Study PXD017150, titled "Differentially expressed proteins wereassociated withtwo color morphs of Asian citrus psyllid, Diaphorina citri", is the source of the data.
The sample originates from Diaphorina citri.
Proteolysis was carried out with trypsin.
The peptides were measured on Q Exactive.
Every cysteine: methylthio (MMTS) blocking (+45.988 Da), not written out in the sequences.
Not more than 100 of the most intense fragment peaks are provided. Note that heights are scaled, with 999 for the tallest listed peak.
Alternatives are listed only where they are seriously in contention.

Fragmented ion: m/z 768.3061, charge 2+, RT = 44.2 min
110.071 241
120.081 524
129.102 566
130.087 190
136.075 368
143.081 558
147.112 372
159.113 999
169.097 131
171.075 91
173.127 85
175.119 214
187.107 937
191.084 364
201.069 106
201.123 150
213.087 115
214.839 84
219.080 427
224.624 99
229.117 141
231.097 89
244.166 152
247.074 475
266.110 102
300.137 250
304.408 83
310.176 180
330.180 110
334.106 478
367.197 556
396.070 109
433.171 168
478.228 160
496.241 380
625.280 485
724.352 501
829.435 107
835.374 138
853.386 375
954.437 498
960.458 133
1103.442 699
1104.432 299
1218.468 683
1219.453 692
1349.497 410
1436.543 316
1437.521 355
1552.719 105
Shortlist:
#1 VSMDCTEVEEGYK - confident
Modifications: only the fixed ones; Molecular formula: C62H98N14O25S3; Mass error: -0.9 ppm; Matched intensity: 75%; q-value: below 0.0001; From protein: Filamin-A (LOC103518042, A0A3Q0JBD9); Protein positions: 443-455; Species: Diaphorina citri; Neutral mass: 1534.598 Da; Residues the ladder does not order: none
Identified fragments:
| m/z | ion |
|---|---|
| 129.102 | y1-H2O+ |
| 130.087 | y1-NH3+ |
| 136.075 | imm(Y) |
| 147.112 | y1+ |
| 159.113 | a2+ |
| 169.097 | b2-H2O+ |
| 187.107 | b2+ |
| 191.084 | int. SM-CO |
| 201.069 | int. SM-H2O |
| 201.123 | int. EV-CO |
| 213.087 | int. TE-H2O |
| 219.080 | int. SM |
| 229.117 | int. EV |
| 231.097 | int. TE |
| 247.074 | int. MD |
| 300.137 | b3-H2O+ |
| 310.176 | y2+ |
| 334.106 | int. SMD |
| 367.197 | y3+ |
| 396.070 | int. MDC |
| 433.171 | b4+ |
| 478.228 | y4-H2O+ |
| 496.241 | y4+ |
| 625.280 | y5+ |
| 724.352 | y6+ |
| 835.374 | y7-H2O+ |
| 853.386 | y7+ |
| 954.437 | y8+ |
| 1103.442 | y9+ |
| 1218.468 | y10+ |
| 1349.497 | y11+ |
| 1436.543 | y12+ |